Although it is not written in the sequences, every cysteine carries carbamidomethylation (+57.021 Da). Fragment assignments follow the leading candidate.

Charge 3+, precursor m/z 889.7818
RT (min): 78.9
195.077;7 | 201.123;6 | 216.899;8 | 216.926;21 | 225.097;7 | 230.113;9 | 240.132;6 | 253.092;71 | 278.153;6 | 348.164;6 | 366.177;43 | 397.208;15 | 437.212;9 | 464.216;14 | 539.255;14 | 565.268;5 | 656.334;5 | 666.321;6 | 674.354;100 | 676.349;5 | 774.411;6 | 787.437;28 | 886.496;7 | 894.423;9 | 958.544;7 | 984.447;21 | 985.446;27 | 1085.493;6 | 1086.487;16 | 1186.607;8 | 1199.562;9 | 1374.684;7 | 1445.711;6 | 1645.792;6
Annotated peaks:
674.35,y6
253.09,b2
366.18,b3
787.44,y7
397.21,int. PLGE
464.22,y4
894.42,b8
230.11,int. QT
437.21,b4
1186.61,y11
886.50,y8
1374.68,y13
225.10,a2
278.15,y2
1445.71,y14
201.12,int. TV
348.16,b3-H2O
666.32,b6
1645.79,y16
656.33,y6-H2O
565.27,b5
Assignment: DHLAQTVEKAEASTNDAVIPLGEMK
Reliability: confident, 99%
Modified residues: none | Precursor error: +0.5 ppm | Share of listed intensity explained: 71% | Cleavages seen: 15 of 24 | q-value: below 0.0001 | From protein: YtxH domain-containing protein (IGS65_004275, A0AAX1K5R0) | Location: 108-132 | Order taken from the database: D1-H2, V7-E8, A10-E11, S13-T14, N15-A17, P20-L21, G22-E23, M24-K25

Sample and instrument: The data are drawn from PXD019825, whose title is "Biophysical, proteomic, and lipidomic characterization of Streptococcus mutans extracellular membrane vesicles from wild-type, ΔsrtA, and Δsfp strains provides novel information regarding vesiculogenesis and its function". Species sampled: Streptococcus mutans serotype C. Experimental condition: material: cytoplasmic membrane; medium: Terleckyj defined medium; genotype: srtA deletion. Protein cleavage by trypsin. MS/MS acquired on Q Exactive HF.